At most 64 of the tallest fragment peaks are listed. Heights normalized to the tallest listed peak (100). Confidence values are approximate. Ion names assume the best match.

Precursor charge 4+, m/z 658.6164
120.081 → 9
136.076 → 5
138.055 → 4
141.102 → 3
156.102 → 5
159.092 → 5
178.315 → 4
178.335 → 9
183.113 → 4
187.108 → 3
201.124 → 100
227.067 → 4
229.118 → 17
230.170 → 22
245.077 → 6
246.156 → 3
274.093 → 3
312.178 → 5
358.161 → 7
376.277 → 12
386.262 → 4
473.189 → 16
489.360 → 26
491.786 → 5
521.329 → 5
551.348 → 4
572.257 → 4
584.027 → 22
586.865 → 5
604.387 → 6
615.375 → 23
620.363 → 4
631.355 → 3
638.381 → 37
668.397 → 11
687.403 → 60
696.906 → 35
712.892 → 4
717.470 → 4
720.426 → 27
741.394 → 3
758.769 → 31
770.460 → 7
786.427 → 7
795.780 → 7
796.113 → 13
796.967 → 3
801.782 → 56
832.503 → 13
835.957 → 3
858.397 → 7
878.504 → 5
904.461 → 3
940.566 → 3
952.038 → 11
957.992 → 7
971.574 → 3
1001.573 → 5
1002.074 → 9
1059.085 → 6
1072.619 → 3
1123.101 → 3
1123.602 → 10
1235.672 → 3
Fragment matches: 376.277 -> y1 +K[TMT6plex], 489.360 -> y2 +L, 604.387 -> y3 +D, 717.470 -> y4 +I, 832.503 -> y5 +D, 551.348 -> y7++ +IR, 586.865 -> y8++ +A, 615.375 -> y9++ +G, 696.906 -> y10++ +Y, 584.027 -> y11+++ +K[TMT6plex], 638.381 -> y12+++ +Y, 687.403 -> y13+++ +F, 720.426 -> y14+++ +V, 758.769 -> y15+++ +D, 801.782 -> y16+++ +E, 229.118 -> b2 +DI, 358.161 -> b3 +E, 473.189 -> b4 +D, 572.257 -> b5 +V, 957.992 -> b14++, 971.574 -> y6-NH3, 201.124 -> a2, 227.067 -> internal ED-H2O, 245.077 -> internal ED, 521.329 -> internal YK[TMT6plex], 668.397 -> internal FYK[TMT6plex], 120.081 -> imm(F), 136.076 -> imm(Y), 230.170 -> cleaved tag
Likeliest peptide: DIEDVFYK[TMT6plex]YGAIRDIDLK[TMT6plex]
Match probability: 99%
Alternative assignments: none in contention
Mods: a TMT 6/10/11-plex tag on K8 and a TMT 6/10/11-plex tag on K18; Chemical formula: C116[13C]8H193N25[15N]2O35; Share of listed intensity explained: 76%; Bonds covered: 15 of 17; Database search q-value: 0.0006; Order taken from the database: D1-I2, I12-R13

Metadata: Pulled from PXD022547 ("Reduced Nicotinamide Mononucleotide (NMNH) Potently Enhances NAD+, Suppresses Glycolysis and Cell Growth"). organism=Homo sapiens. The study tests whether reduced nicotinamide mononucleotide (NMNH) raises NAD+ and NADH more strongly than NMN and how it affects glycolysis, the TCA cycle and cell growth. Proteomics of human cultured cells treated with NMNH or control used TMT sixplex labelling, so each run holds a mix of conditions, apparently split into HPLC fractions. The sample: material: cultured cells. The sample was digested using trypsin. These are HCD spectra acquired on Orbitrap Fusion Lumos.